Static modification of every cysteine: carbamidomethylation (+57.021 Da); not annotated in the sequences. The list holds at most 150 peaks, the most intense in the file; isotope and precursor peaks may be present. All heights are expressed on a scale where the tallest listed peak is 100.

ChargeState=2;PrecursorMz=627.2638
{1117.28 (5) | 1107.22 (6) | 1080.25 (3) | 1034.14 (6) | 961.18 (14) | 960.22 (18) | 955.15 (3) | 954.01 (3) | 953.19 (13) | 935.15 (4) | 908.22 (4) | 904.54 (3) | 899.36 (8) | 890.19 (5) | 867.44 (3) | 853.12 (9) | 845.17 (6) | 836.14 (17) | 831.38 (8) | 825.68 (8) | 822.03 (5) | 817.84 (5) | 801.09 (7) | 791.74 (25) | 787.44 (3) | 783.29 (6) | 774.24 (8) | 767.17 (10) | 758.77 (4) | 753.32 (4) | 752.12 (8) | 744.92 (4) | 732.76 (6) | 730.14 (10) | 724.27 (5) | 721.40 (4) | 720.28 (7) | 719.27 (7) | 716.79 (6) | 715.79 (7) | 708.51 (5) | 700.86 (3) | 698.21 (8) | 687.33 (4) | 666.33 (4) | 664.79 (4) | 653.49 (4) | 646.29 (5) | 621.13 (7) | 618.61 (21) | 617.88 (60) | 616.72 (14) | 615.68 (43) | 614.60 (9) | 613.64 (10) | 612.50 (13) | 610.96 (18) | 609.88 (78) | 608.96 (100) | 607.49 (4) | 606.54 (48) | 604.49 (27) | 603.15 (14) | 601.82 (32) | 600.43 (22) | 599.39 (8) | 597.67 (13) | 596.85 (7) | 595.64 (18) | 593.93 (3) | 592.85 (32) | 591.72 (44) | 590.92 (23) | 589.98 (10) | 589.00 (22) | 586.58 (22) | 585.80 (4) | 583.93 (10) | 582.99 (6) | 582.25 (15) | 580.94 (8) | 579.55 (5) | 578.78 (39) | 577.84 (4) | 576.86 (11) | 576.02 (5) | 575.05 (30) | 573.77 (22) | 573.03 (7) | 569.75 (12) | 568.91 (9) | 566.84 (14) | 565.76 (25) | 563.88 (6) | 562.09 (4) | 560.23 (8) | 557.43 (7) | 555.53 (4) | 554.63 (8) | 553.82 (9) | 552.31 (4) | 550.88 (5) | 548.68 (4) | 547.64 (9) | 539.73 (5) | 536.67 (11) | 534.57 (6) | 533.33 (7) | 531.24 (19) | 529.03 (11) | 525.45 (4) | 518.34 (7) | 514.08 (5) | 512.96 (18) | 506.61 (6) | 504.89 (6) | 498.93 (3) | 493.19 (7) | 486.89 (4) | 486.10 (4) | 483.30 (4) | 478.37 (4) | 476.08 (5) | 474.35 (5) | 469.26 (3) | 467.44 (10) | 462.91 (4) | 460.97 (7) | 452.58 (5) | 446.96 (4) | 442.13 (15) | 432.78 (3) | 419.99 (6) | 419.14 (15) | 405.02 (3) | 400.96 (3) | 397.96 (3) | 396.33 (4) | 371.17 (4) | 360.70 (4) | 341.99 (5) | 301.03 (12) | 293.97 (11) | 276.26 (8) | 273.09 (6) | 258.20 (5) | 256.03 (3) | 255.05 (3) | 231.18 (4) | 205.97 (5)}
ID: HYWDENDFK
Match confidence: strong, 90%
Formula: C58H72N14O18
Calculated monoisotopic mass: 1252.5149 Da
Mass error: -1.5 ppm
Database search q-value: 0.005
Measured neutral mass: 1252.513 Da
Marked peaks:
- 273.09: a2
- 276.26: y2-H2O
- 293.97: y2
- 301.03: b2
- 469.26: b3-H2O
- 617.88: p-H2O(2+)
- 767.17: y6
- 960.22: b7
- 961.18: b7 M+1

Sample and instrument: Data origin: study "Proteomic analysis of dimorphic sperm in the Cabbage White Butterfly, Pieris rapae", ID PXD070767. Sample origin: Pieris rapae rapae. The study characterizes the sperm proteome of the Cabbage White butterfly, comparing fertilizing eupyrene sperm with anucleate apyrene sperm. Sperm morphs were separated by panning from wild-caught adult males, pooled three males per biological replicate (six per morph), and analyzed label-free with technical replicates. Conditions of this sample: health: wild-caught adult male. Digested with trypsin. Mass spectrometer: Orbitrap Fusion Lumos. Fragmentation method: CID. Fragment tolerance: 0.5 m/z.